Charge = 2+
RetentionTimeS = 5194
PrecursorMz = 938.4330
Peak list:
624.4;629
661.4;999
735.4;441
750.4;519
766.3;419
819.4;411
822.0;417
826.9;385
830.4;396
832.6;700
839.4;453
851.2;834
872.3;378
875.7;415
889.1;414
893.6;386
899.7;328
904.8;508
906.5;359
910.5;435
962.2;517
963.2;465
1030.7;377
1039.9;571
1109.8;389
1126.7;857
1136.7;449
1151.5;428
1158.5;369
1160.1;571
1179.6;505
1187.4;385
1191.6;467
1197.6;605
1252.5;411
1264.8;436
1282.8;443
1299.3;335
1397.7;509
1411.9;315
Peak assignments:
mz,ion
624.4,y_5
839.4,y_7
910.5,y_8
1126.7,y_10
1197.6,y_11
1411.9,y_13
750.4,b_7
1151.5,b_11
1252.5,b_12
819.4,b_8-H2O
1397.7,b_13-H2O
Top candidate: (+27.99)-EYSGTIASEANTYLNSK, 0.75; alternatively EYS(+27.99)GTIASEANTYLNSK, 0.10
Positional isomers that this scan does not fully resolve.

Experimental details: The sample is from Homo sapiens. Sample conditions: material: blood plasma, immunodepleted of 14 abundant proteins. The sample was digested using trypsin. Acquisition details: instrument LTQ Orbitrap Elite, fragmentation CID. Fragment m/z values are accurate only to about 0.5.